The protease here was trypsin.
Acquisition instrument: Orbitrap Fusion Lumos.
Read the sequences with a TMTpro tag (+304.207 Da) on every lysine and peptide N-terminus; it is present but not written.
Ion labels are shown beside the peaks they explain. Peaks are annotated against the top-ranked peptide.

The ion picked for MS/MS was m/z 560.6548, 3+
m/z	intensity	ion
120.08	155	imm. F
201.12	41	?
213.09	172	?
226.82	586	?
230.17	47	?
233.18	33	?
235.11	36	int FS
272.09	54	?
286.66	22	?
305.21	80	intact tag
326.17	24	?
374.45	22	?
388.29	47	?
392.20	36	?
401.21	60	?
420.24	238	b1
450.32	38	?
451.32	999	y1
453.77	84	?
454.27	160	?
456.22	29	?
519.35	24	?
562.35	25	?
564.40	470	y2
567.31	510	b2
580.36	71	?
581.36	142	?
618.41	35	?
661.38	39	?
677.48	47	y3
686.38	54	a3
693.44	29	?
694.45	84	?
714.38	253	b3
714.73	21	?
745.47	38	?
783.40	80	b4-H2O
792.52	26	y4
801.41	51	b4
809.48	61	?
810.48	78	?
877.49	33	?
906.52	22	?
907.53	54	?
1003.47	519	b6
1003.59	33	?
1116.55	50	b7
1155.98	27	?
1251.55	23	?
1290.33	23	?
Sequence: N(deam)FFSSDLLK, 0.99
Theoretical neutral mass: 1678.9427 Da
Precursor mass error: -0.1 ppm
Intensity explained: 61%
Organism: Bdellovibrio bacteriovorus
Neutral mass: 1678.943 Da